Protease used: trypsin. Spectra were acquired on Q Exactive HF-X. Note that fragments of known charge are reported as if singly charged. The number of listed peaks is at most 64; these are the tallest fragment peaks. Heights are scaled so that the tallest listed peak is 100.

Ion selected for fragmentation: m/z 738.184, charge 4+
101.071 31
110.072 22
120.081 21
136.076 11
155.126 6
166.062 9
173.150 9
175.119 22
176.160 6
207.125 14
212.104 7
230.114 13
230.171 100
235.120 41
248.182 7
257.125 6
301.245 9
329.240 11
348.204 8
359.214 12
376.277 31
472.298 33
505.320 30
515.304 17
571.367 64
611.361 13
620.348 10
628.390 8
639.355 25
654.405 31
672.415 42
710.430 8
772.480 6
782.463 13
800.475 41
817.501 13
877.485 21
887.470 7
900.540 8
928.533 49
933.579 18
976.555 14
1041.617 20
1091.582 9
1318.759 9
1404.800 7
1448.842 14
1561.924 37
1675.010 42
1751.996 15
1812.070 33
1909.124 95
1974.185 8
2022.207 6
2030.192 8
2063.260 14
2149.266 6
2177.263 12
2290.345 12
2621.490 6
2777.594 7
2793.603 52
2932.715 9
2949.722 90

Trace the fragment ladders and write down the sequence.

Precursor (4+) at m/z 738.184: neutral mass 2948.707 Da.

From a start of water plus a proton (19.018), the y ions read from the C-terminal end:
y1 376.277: +357.259 = K(+229.16)
y2 505.320: +129.043 = E
y3 620.348: +115.028 = D
y? 877.485: +257.137 = perhaps R + T (order unknown)
y? 976.555: +99.070 = V
y? 1091.582: +115.027 = D
y? 1448.842: +357.260 = K(+229.16)
y? 1561.924: +113.082 = L/I
y? 1675.010: +113.086 = L/I
y? 1812.070: +137.060 = H
y? 1909.124: +97.054 = P
y? 2022.207: +113.083 = L/I
MH+ minus the last y ion: 927.51 = a gap that this step does not resolve

b series | from N-terminus | start H+ (1.007):
b1 359.214: +358.207 = E with the terminal +229.16
b2 472.298: +113.084 = L/I
b3 571.367: +99.069 = V
b4 672.415: +101.048 = T
b5 800.475: +128.060 = Q
b6 928.533: +128.058 = Q
b7 1041.617: +113.084 = L/I
b? 1974.185: +932.568 = a gap that this step does not resolve

Reading, N- to C-terminus: (+229.16)-ELVTQQLPHLLK(+229.16)DV{257.137}DEK(+229.16) (unresolved stretches are given as masses). L stands for leucine or isoleucine, which have the same mass.

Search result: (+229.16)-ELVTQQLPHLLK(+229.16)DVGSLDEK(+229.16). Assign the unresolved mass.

257.137 = GSL (calculated 257.138)
Total: 2948.716 Da calculated, 2948.707 Da from the precursor.

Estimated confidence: confident, 99%
Assignments:
mz,ion
101.07,imm Q
110.07,imm H
207.13,internal PH-CO
212.10,internal TQ-H2O
230.11,internal TQ
230.17,whole tag
235.12,internal PH
257.13,internal QQ
348.20,internal LPH
359.21,b1
376.28,y1
472.30,b2
505.32,y2
571.37,b3
620.35,y3
654.41,b4-H2O
672.42,b4
772.48,a5
782.46,b5-H2O
800.48,b5
877.49,y6
900.54,a6
928.53,b6
933.58,internal PHLLK(+229.16)D
976.56,y7
1041.62,b7
1091.58,y8
1448.84,y9
1561.92,y10
1675.01,y11
1812.07,y12
1909.12,y13
1974.19,b13
2022.21,y14
2949.72,precursor